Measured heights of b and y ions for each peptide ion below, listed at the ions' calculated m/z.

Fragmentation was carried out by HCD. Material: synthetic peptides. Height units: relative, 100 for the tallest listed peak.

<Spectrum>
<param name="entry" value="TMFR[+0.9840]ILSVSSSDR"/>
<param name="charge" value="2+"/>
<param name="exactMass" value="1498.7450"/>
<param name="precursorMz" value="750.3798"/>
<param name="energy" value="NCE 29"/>
<ions>
<Peak mass="175.119" relInt="3" label="y1"/>
<Peak mass="233.095" relInt="28" label="b2"/>
<Peak mass="380.164" relInt="7" label="b3"/>
<Peak mass="464.210" relInt="4" label="y4"/>
<Peak mass="537.249" relInt="12" label="b4"/>
<Peak mass="551.242" relInt="39" label="y5"/>
<Peak mass="634.336" relInt="5" label="y11^2"/>
<Peak mass="650.310" relInt="20" label="y6"/>
<Peak mass="737.342" relInt="77" label="y7"/>
<Peak mass="850.427" relInt="100" label="y8"/>
<Peak mass="963.511" relInt="72" label="y9"/>
<Peak mass="1120.596" relInt="17" label="y10"/>
<Peak mass="1267.664" relInt="4" label="y11"/>
</ions>
</Spectrum>

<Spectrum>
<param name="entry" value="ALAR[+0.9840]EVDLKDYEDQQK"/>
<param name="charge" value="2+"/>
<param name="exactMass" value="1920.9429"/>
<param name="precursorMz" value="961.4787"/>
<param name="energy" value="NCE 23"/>
<ions>
<Peak mass="147.113" relInt="17" label="y1"/>
<Peak mass="185.128" relInt="26" label="b2"/>
<Peak mass="256.166" relInt="32" label="b3"/>
<Peak mass="275.171" relInt="39" label="y2"/>
<Peak mass="403.230" relInt="100" label="y3"/>
<Peak mass="413.251" relInt="23" label="b4"/>
<Peak mass="499.287" relInt="20" label="b9^2"/>
<Peak mass="518.257" relInt="67" label="y4"/>
<Peak mass="542.293" relInt="27" label="b5"/>
<Peak mass="641.362" relInt="21" label="b6"/>
<Peak mass="647.299" relInt="22" label="y5"/>
<Peak mass="755.357" relInt="23" label="y12^2"/>
<Peak mass="756.389" relInt="57" label="b7"/>
<Peak mass="810.363" relInt="68" label="y6"/>
<Peak mass="824.397" relInt="10" label="b14^2"/>
<Peak mass="833.900" relInt="28" label="y13^2"/>
<Peak mass="869.418" relInt="76" label="y14^2"/>
<Peak mass="888.426" relInt="18" label="b15^2"/>
<Peak mass="925.390" relInt="84" label="y7"/>
<Peak mass="997.568" relInt="11" label="b9"/>
<Peak mass="1053.485" relInt="61" label="y8"/>
<Peak mass="1112.595" relInt="25" label="b10"/>
<Peak mass="1166.569" relInt="64" label="y9"/>
<Peak mass="1275.658" relInt="3" label="b11"/>
<Peak mass="1281.596" relInt="54" label="y10"/>
<Peak mass="1380.664" relInt="34" label="y11"/>
<Peak mass="1404.701" relInt="14" label="b12"/>
<Peak mass="1509.707" relInt="42" label="y12"/>
<Peak mass="1519.728" relInt="26" label="b13"/>
<Peak mass="1647.786" relInt="3" label="b14"/>
</ions>
</Spectrum>

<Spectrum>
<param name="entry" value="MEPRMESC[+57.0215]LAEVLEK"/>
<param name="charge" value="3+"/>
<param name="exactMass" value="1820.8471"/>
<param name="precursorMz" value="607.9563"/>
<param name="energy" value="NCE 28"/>
<ions>
<Peak mass="147.113" relInt="2" label="y1"/>
<Peak mass="261.090" relInt="14" label="b2"/>
<Peak mass="276.155" relInt="2" label="y2"/>
<Peak mass="389.239" relInt="1" label="y3"/>
<Peak mass="488.308" relInt="3" label="y4"/>
<Peak mass="617.350" relInt="7" label="y5"/>
<Peak mass="688.388" relInt="13" label="y6"/>
<Peak mass="732.863" relInt="1" label="y12^2"/>
<Peak mass="781.389" relInt="100" label="y13^2"/>
<Peak mass="801.472" relInt="6" label="y7"/>
<Peak mass="845.911" relInt="11" label="y14^2"/>
<Peak mass="861.359" relInt="1" label="b7"/>
<Peak mass="961.502" relInt="1" label="y8"/>
<Peak mass="1021.390" relInt="6" label="b8"/>
</ions>
</Spectrum>

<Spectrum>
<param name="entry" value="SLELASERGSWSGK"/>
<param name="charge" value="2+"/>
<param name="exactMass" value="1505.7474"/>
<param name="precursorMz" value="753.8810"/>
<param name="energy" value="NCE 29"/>
<ions>
<Peak mass="147.113" relInt="24" label="y1"/>
<Peak mass="201.123" relInt="64" label="b2"/>
<Peak mass="204.134" relInt="50" label="y2"/>
<Peak mass="291.166" relInt="40" label="y3"/>
<Peak mass="330.166" relInt="61" label="b3"/>
<Peak mass="443.250" relInt="24" label="b4"/>
<Peak mass="477.246" relInt="8" label="y4"/>
<Peak mass="514.287" relInt="8" label="b5"/>
<Peak mass="589.302" relInt="57" label="y11^2"/>
<Peak mass="621.299" relInt="12" label="y6"/>
<Peak mass="653.823" relInt="100" label="y12^2"/>
<Peak mass="710.365" relInt="13" label="y13^2"/>
<Peak mass="777.400" relInt="8" label="y7"/>
<Peak mass="906.443" relInt="15" label="y8"/>
<Peak mass="993.475" relInt="73" label="y9"/>
<Peak mass="1064.512" relInt="76" label="y10"/>
<Peak mass="1177.596" relInt="56" label="y11"/>
<Peak mass="1216.596" relInt="44" label="b11"/>
<Peak mass="1303.628" relInt="43" label="b12"/>
<Peak mass="1306.639" relInt="26" label="y12"/>
</ions>
</Spectrum>

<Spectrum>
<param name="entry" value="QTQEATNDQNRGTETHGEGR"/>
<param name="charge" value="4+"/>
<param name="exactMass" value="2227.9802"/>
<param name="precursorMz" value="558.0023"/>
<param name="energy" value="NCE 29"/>
<ions>
<Peak mass="230.114" relInt="16" label="b2"/>
<Peak mass="232.140" relInt="7" label="y2"/>
<Peak mass="278.135" relInt="14" label="y5^2"/>
<Peak mass="328.659" relInt="27" label="y6^2"/>
<Peak mass="361.183" relInt="2" label="y3"/>
<Peak mass="393.180" relInt="2" label="y7^2"/>
<Peak mass="418.204" relInt="29" label="y4"/>
<Peak mass="447.880" relInt="16" label="y12^3"/>
<Peak mass="472.215" relInt="3" label="y9^2"/>
<Peak mass="486.222" relInt="12" label="y13^3"/>
<Peak mass="487.215" relInt="2" label="b4"/>
<Peak mass="524.237" relInt="38" label="y14^3"/>
<Peak mass="550.266" relInt="3" label="y10^2"/>
<Peak mass="555.263" relInt="11" label="y5"/>
<Peak mass="557.919" relInt="100" label="y15^3"/>
<Peak mass="558.252" relInt="89" label="b5"/>
<Peak mass="581.598" relInt="93" label="y16^3"/>
<Peak mass="607.287" relInt="7" label="y11^2"/>
<Peak mass="624.612" relInt="41" label="y17^3"/>
<Peak mass="667.299" relInt="7" label="y18^3"/>
<Peak mass="671.316" relInt="11" label="y12^2"/>
<Peak mass="700.981" relInt="6" label="y19^3"/>
<Peak mass="728.830" relInt="13" label="y13^2"/>
<Peak mass="785.851" relInt="21" label="y14^2"/>
<Peak mass="787.346" relInt="2" label="b14^2"/>
<Peak mass="836.375" relInt="14" label="y15^2"/>
<Peak mass="871.894" relInt="12" label="y16^2"/>
<Peak mass="936.415" relInt="7" label="y17^2"/>
</ions>
</Spectrum>